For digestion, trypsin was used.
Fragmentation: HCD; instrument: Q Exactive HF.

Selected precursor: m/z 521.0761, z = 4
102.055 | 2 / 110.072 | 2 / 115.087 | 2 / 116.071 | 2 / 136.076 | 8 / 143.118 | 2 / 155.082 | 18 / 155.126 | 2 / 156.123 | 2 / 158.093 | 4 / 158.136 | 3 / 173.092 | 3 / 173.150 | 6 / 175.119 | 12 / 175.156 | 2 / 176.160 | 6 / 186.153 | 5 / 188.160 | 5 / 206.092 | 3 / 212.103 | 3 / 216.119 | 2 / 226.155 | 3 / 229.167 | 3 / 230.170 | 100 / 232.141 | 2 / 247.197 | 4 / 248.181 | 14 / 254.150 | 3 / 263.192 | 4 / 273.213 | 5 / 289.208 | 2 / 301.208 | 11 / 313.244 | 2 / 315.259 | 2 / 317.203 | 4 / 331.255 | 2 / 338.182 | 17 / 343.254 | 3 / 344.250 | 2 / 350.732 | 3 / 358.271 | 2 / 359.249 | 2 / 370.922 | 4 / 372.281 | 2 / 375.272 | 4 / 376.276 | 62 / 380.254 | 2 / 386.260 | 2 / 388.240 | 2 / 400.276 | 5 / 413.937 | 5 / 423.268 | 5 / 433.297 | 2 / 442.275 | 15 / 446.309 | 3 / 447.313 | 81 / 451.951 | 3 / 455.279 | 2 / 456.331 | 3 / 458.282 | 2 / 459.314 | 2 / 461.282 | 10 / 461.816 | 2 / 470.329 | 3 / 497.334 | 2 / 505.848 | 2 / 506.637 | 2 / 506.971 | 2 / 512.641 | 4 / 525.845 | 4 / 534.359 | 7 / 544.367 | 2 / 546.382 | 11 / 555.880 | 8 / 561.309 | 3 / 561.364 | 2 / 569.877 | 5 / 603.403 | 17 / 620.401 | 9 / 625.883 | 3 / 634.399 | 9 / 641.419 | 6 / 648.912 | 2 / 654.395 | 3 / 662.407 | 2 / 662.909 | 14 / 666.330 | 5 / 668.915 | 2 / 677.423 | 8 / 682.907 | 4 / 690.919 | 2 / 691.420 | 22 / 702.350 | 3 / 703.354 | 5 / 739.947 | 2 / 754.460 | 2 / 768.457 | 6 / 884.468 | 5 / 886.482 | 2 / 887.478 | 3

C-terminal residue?
It is lysine (K).

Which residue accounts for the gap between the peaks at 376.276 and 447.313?
The observed gap, 71.037, agrees with the residue mass of alanine (A), 71.037.

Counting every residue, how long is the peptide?
15 residues.

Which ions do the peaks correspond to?
102.055 (imm. E); 155.082 (internal GP); 212.103 (internal GGP); 230.170 (cleaved tag); 254.150 (internal PGV); 350.732 (y5++); 359.249 (y1-NH3); 376.276 (y1); 380.254 (b7+++); 423.268 (b8+++); 442.275 (b9+++); 447.313 (y2); 461.282 (b10+++); 461.816 (b4-NH3++); 470.329 (b4++); 497.334 (b5-NH3++); 505.848 (b5++); 512.641 (b12+++); 525.845 (b6-NH3++); 534.359 (b6++); 546.382 (y3); 561.364 (b7-NH3++); 569.877 (b7++); 603.403 (y4); 625.883 (b8-NH3++); 634.399 (b8++); 654.395 (b9-NH3++); 662.909 (b9++); 682.907 (b10-NH3++); 691.420 (b10++); 739.947 (b11++); 768.457 (b12++)

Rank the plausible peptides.
(+229.16)-RK(+229.16)PVAGAEGGPGVAK(+229.16)
Confidence: 0.99
Could also be: none found

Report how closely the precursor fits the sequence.
Against the calculated m/z of 521.0754, the error is +1.3 ppm.